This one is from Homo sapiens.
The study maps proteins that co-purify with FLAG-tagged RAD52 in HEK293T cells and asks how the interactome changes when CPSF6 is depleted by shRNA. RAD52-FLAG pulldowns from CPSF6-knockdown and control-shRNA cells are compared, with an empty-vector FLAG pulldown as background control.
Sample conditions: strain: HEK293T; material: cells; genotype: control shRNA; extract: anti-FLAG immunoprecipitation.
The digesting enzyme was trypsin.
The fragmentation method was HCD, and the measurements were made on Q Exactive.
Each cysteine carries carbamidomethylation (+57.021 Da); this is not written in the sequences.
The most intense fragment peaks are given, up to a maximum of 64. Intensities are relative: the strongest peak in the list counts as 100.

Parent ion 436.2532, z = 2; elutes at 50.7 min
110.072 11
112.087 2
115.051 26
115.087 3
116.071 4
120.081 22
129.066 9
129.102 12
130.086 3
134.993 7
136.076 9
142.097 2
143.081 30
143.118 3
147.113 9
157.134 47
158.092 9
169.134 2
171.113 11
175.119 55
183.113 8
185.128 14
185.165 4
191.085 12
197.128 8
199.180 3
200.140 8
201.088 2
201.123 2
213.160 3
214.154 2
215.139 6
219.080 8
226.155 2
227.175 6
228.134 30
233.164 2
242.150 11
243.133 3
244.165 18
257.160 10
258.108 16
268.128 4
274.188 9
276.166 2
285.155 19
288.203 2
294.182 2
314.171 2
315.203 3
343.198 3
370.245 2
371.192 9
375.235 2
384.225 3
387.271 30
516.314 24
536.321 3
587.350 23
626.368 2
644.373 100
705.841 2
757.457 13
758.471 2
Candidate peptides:
* [+43.0058]-ALGAEIVR (confidence 90%)
PTMs: carbamylation on the N-terminus; Theoretical neutral mass: 870.4923 Da; Error: -0.5 ppm; Share of listed intensity explained: 62%; Protein: Cystathionine beta-synthase (CBS, P35520); Observed mass: 870.492 Da; Order taken from the database: none
Identified fragments: 112.087 immonium R-NH3; 115.051 b1; 129.066 internal GA; 143.118 internal LG-CO; 158.092 y1-NH3; 171.113 internal LG; 175.119 y1; 185.165 internal IV-CO; 200.140 a2; 201.088 internal AE; 213.160 internal IV; 215.139 internal EI-CO; 228.134 b2; 242.150 internal LGA; 243.133 internal EI; 257.160 a3; 258.108 internal GAE; 274.188 y2; 285.155 b3; 294.182 y5 2+; 314.171 internal AEI; 370.245 y3-NH3; 371.192 internal LGAE; 387.271 y3; 516.314 y4; 587.350 y5; 626.368 y6-H2O; 644.373 y6; 757.457 y7